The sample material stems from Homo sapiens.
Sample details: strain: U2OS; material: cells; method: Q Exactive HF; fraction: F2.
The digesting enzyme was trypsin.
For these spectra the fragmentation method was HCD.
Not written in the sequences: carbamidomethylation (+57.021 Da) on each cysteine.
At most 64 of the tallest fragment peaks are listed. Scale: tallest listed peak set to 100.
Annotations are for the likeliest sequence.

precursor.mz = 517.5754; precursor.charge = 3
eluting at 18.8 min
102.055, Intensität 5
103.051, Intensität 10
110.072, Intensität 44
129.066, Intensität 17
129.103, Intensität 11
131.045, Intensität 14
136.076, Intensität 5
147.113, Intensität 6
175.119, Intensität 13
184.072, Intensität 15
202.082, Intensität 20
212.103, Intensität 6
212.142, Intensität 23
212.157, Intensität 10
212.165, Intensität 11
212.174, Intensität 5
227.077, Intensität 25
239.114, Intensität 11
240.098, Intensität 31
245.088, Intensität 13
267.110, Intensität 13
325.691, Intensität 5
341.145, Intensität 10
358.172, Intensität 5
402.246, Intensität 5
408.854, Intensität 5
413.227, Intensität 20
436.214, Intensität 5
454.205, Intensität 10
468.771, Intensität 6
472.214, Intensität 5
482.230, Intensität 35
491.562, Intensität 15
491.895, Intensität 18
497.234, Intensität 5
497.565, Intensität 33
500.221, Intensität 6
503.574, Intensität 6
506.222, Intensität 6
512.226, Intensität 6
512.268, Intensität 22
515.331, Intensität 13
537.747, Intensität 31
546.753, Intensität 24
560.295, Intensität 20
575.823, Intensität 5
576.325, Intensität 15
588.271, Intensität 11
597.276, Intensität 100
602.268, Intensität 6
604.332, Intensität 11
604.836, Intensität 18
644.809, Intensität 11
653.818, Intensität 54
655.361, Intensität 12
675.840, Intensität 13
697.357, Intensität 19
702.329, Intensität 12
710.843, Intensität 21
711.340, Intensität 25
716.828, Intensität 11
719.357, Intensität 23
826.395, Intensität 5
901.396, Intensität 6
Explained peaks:
immonium E: 102.055
a1: 103.051
immonium H: 110.072
b1: 131.045
y1: 175.119
b2-H2O: 227.077
int. HT: 239.114
b2: 245.088
int. EH: 267.110
b3-NH3: 341.145
b3: 358.172
y3: 413.227
y10+++: 436.214
y7++: 482.230
y8-H2O++: 537.747
y8++: 546.753
y4: 560.295
y9++: 597.276
y10-H2O++: 644.809
y10++: 653.818
y5: 697.357
y11-NH3++: 702.329
y11++: 710.843
y11++ 13C: 711.340
y6: 826.395
Rank 1: (carb)-SNLTEHEHFHTR
Probability: 99%
PTMs: carbamylation on the N-terminus
Matched intensity: 54%
Protein: Zinc finger protein OZF (ZNF146, Q15072)
Organism: Homo sapiens
Observed mass: 1549.704 Da
Order taken from the database: H10-T11